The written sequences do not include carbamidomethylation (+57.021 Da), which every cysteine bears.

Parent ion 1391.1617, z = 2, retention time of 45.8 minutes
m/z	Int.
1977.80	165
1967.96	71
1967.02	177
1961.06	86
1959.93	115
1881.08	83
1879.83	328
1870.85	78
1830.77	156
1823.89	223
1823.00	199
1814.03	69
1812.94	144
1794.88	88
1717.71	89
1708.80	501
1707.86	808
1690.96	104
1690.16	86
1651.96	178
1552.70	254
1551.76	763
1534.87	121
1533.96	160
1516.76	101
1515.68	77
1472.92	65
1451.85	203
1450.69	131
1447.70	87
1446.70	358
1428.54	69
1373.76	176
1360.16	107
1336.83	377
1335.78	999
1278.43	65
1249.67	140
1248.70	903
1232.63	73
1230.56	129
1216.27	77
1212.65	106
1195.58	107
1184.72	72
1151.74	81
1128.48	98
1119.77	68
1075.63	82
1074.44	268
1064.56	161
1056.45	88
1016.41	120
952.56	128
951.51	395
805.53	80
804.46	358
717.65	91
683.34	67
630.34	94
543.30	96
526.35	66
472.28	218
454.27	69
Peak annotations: {"472.28": "y4+", "630.34": "y6+ +SA", "804.46": "y8+ +SS", "951.51": "y9+ +F", "1064.56": "y10+ +L", "1151.74": "y11+ +S", "1248.70": "y12+ +P", "1335.78": "y13+ +S", "1450.69": "y14+ +D", "1551.76": "y15+ +T", "1707.86": "y17+ +GV", "1823.00": "y18+ +N(+0.98)", "1879.83": "y19+ +G", "1967.02": "y20+ +S", "1184.72": "y24++", "1074.44": "b12+", "1230.56": "b14+ +GV", "1446.70": "b16+ +TD", "1717.71": "b19+ +SPS", "1830.77": "b20+ +L", "1977.80": "b21+ +F", "454.27": "y4-H2O+", "683.34": "b8-H2O+", "1056.45": "b12-H2O+", "1212.65": "b14-H2O+", "1428.54": "b16-H2O+", "1515.68": "b17-H2O+", "1516.76": "b17-NH3+", "1812.94": "b20-H2O+", "1959.93": "b21-H2O+", "543.30": "b6+ or y5+", "805.53": "y8+ 13C", "952.56": "y9+ 13C", "1075.63": "b12+ 13C", "1249.67": "y12+ 13C", "1336.83": "y13+ 13C", "1447.70": "b16+ 13C", "1552.70": "y15+ 13C", "1708.80": "y17+ 13C", "1814.03": "b20-H2O+ 13C", "1823.89": "y18+ 13C", "1961.06": "b21-H2O+ 13C", "1967.96": "y20+ 13C"}
Sequences that fit:
1. VGASVEGTNSGN(+0.98)GVTDSPSLFSSSAPTVR, probability 0.98
Mods: deamidation on N12 | Chemical formula: C115H185N33O47 | Matched intensity: 82% | Backbone bonds with an ion: 15 of 28 | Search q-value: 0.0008 | Order not fixed by the main ion series: V1-V5, E6-N9, G13-V14, S24-A25, P26-R29

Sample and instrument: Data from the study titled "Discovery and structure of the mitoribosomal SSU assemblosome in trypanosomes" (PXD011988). The sample was sourced from Trypanosoma brucei brucei TREU927. Sample details: strain: TREU927; material: affinity-purified mitoribosomal small subunit assembly intermediate. Peptides were generated by digestion with trypsin. The mass spectrometer used for acquisition was LTQ Orbitrap Elite. Fragments were measured at unit resolution, so match them within 0.5 m/z.